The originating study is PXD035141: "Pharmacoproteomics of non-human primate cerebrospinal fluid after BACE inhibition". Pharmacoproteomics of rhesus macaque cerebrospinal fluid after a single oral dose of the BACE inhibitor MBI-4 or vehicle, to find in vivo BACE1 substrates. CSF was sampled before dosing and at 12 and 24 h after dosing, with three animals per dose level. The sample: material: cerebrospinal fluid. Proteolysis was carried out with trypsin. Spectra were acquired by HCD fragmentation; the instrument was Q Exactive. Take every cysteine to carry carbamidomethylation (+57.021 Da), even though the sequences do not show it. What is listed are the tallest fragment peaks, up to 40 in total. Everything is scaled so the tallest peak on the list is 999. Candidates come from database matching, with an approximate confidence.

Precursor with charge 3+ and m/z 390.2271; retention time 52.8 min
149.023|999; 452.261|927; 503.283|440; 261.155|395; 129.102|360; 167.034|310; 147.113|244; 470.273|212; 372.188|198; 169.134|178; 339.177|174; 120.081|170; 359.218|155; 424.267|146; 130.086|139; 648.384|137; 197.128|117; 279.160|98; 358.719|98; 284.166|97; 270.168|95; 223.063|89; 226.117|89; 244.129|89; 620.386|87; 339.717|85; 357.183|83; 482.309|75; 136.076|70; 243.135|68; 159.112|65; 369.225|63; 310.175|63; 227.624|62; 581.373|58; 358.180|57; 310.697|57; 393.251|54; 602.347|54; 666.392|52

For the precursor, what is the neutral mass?
Computed: 1167.659 Da. Method: (m/z − 1.00728) × 3.

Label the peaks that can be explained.
147.11,y1
261.16,y2
503.28,y4
602.35,y5
470.27,b4
284.17,b5^2
666.39,b6
129.10,y1-18
130.09,y1-17
244.13,y2-17
372.19,y3-18
339.18,b3-18
452.26,b4-18
648.38,b6-18
169.13,int(PV-28)
197.13,int(PV)
243.14,int(IE)

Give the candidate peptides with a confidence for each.
EARLPVIENK
Probability: 99%
Also possible: -